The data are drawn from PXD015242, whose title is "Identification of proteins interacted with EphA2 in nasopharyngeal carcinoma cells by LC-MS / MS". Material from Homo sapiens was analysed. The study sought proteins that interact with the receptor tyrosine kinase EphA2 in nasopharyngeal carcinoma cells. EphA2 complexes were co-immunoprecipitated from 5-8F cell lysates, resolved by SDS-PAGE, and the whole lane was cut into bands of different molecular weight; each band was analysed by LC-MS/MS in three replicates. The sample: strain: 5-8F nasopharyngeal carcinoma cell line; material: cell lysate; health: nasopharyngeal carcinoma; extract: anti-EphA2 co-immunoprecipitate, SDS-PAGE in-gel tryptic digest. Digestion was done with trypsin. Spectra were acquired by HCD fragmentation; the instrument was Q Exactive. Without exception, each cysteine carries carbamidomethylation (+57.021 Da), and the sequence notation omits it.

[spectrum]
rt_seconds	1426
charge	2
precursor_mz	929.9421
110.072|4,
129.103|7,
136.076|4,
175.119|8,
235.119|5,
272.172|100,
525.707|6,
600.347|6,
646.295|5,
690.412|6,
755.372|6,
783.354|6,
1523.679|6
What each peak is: 272.17 y2, 175.12 y1, 783.35 b6, 235.12 int(PH), 646.30 b5, 110.07 Imm-H, 136.08 Imm-Y
Putative IDs:
1. TFYPHHPQM(+15.99)LGFDPR (0.90)
Modified residues: oxidation on M9; Elemental formula: C86H119N23O22S; Calculated monoisotopic mass: 1857.8621 Da; Precursor error: +4.1 ppm; Share of listed intensity explained: 78%; Bonds covered: 4 of 14; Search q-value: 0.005; Source protein: Protein PRRC2B (PRRC2B, Q5JSZ5); Species: Homo sapiens; Observed mass: 1857.870 Da; Order taken from the database: T1-H5, P7-D13